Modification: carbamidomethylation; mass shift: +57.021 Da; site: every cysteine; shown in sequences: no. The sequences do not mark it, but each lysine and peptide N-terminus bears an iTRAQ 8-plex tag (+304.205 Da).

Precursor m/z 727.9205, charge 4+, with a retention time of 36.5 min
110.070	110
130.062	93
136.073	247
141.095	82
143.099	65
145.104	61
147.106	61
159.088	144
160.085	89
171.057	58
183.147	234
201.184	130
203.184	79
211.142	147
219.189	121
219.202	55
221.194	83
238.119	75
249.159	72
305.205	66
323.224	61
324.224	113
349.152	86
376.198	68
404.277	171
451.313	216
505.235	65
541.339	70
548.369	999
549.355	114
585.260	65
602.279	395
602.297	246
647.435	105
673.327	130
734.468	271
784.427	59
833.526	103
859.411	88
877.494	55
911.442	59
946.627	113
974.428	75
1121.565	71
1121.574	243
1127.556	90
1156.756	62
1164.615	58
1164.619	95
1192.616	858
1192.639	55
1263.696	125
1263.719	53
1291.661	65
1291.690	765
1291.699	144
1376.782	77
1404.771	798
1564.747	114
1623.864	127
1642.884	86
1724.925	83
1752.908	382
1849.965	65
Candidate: SRPSSASSGAVLYGQPLLVSVPK 0.99
Mass error: -3.9 ppm
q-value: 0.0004
Protein match: Ubiquitin carboxyl-terminal hydrolase 4 (Usp4, P35123)
Position in protein: 589-611
Organism: Mus musculus
Observed mass: 2907.653 Da
Peak identities:
- 548.369: y2+
- 1192.616: b10+
- 1404.771: b12+
- 1291.690: b11+
- 1752.908: b15+
- 734.468: y4+
- 136.073: immonium Y
- 1121.574: b9+
- 183.147: int(PL-CO)
- 451.313: y1+
- 211.142: int(PL)
- 1263.696: a11+
- 324.224: y3++
- 946.627: y6+
- 647.435: y3+
- 833.526: y5+
- 1164.619: a10+
- 1724.925: a15+
- 1376.782: a12+
- 1849.965: b16+
- 1156.756: y8+
- 784.427: b13++

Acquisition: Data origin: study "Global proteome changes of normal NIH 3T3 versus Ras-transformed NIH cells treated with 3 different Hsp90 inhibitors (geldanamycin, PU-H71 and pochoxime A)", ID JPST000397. The biological source of the sample is Mus musculus. Sample conditions: material: cultured fibroblast cells; time: 24 h treatment; medium: DMEM with 10% fetal bovine serum; mixed in run: normal NIH-3T3 and Ras-transformed NIH-3T3 cells treated with vehicle (DMSO), geldanamycin, PU-H71 or pochoxime A. Enzyme: trypsin. Spectra were acquired on TripleTOF 5600.